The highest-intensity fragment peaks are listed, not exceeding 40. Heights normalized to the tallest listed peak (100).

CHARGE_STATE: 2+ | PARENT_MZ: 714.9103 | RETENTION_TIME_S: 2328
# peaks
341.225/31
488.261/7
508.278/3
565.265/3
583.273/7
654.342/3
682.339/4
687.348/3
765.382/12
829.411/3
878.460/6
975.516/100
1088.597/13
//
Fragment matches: 508.278 = y4; 765.382 = y7; 878.460 = y8; 975.516 = y9; 488.261 = y9++; 1088.597 = y10; 583.273 = PIGAED internal
Match: VLQIPIGAEDVFK (0.90)
Modifications: none
Calculated monoisotopic mass: 1427.8024 Da
Explained intensity: 76%
Cleavages seen: 5 of 12
Peptide ends: one end was not made by the enzyme
Residues whose order the peaks leave open: V1-Q3, G7-E9, D10-K13

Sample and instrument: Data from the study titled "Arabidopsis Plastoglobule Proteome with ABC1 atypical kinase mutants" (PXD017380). Sample origin: Arabidopsis thaliana. Conditions of this sample: strain: Col-0; time: 2.5 weeks growth; medium: soil, 16 hour photoperiod. Proteins were subjected to digestion with trypsin. The measurements were made on Q Exactive.